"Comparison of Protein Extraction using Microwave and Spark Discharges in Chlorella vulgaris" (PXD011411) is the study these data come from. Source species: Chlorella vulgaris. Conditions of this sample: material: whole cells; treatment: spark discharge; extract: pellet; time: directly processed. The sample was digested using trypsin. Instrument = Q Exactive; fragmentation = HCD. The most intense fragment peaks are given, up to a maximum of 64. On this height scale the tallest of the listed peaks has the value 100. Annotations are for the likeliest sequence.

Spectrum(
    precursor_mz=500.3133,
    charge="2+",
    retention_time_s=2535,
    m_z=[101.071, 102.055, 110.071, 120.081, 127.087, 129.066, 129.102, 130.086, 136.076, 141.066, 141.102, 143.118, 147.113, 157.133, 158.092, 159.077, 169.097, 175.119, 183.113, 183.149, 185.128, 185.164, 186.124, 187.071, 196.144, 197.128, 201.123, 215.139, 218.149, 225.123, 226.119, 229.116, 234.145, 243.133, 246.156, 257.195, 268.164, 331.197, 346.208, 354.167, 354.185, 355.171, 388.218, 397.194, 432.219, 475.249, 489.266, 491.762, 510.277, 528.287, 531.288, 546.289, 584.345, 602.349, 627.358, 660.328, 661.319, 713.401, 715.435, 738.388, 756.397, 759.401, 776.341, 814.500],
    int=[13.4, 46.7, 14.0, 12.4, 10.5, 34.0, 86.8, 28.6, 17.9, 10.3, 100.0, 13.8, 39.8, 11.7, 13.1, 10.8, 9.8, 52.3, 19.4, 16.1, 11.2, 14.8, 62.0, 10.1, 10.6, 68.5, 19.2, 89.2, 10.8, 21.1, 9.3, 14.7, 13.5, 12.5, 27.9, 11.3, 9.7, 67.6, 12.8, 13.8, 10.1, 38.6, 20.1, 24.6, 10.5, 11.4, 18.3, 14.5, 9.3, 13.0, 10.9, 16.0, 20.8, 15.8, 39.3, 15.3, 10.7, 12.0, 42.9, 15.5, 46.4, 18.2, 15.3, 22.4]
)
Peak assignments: y1 147.113 | y2 234.145 | y3 331.197 | y5 489.266 | y6 602.349 | y7 715.435 | y8 814.500 | b1 186.124 | y1-18 129.102 | y1-17 130.086 | y6-18 584.345 | b2-17 268.164 | a2 257.195
Candidate peptides: {"[+57.0215]-KVIISAPSK": "moderate, 80%", "K[+57.0215]VIISAPSK": "very weak, 5%"}
The peaks do not settle the modification site.
Measured neutral mass: 998.612 Da